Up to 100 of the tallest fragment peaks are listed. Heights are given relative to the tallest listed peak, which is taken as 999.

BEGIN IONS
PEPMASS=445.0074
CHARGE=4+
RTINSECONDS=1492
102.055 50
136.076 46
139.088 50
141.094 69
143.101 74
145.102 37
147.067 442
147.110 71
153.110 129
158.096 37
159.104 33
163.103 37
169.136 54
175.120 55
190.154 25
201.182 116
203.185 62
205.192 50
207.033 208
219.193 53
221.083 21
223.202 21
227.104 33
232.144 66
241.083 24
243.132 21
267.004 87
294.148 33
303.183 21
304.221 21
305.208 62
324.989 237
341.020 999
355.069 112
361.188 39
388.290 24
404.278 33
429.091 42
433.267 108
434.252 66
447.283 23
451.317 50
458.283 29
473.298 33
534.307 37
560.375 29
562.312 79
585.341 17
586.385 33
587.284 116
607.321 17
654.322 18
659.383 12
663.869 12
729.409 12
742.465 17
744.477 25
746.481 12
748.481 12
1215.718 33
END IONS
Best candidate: [iTRAQ8plex]-QEPVK[iTRAQ8plex]PEEGR (good)
Modifications: an iTRAQ 8-plex tag on the N-terminus and an iTRAQ 8-plex tag on K5
Precursor mass error: +0.8 ppm
Intensity explained: 15%
Backbone bonds with an ion: 7 of 9
Precursor neutral mass: 1776.000 Da
Ion assignments: y(5) (587.28), b(1) (433.27), b(2) (562.31), y(2) (232.14), y(1) (175.12), imm. E (102.06), y(3) (361.19), y(1)-NH3 (158.10), y(5)++ (294.15), y(8) (1215.72), b(3) (659.38), y(9)-H2O++ (663.87)

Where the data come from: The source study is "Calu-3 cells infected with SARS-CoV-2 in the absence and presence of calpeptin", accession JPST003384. The sample analysed here came from Homo sapiens. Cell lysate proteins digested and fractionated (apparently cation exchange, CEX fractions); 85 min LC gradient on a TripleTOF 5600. Conditions of this sample: strain: Calu-3; material: cells. Digestion was done with trypsin. Instrument | TripleTOF 5600.